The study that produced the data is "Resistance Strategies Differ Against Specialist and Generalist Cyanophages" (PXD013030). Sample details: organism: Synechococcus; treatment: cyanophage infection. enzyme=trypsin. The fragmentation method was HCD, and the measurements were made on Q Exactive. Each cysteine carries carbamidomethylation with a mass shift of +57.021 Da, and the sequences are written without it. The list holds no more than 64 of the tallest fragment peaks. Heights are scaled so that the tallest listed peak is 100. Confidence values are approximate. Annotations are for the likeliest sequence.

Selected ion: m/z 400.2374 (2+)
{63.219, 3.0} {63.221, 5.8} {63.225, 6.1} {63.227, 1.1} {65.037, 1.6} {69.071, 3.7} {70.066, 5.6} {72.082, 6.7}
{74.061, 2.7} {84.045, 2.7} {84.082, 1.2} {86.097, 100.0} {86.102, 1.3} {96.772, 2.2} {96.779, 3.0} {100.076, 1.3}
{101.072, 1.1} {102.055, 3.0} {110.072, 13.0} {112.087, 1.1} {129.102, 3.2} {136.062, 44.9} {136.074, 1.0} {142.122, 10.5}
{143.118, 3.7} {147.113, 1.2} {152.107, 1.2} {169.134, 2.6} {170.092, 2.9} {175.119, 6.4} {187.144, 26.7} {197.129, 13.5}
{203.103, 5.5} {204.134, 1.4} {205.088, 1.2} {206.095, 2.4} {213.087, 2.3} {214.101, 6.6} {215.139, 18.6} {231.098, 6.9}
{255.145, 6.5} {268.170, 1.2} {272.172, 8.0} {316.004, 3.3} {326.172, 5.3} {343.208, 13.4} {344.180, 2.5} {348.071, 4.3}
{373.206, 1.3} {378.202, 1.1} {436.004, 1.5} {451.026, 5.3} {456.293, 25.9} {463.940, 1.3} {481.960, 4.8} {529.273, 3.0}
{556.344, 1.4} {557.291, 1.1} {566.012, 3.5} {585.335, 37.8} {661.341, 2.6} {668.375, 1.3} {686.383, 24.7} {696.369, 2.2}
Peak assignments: 70.066 = imm(P) | 74.061 = imm(T) | 84.045 = imm(E-H2O) | 86.097 = imm(L/I) | 102.055 = imm(E) | 112.087 = imm(R-NH3) | 175.119 = y1 | 187.144 = a2 | 197.129 = b2-H2O | 203.103 = internal-TE-CO | 213.087 = internal-TE-H2O | 215.139 = b2 | 231.098 = internal-TE | 255.145 = y2-NH3 | 272.172 = y2 | 326.172 = b3-H2O | 343.208 = y3 | 344.180 = b3 | 456.293 = y4 | 585.335 = y5 | 668.375 = y6-H2O | 686.383 = y6
Candidates:
1. ITEIAPR - very high, 99%
Formula: C35H62N10O11; Mass error: +0.4 ppm; Cleavages seen: 6 of 6; Stretches of unproven order: none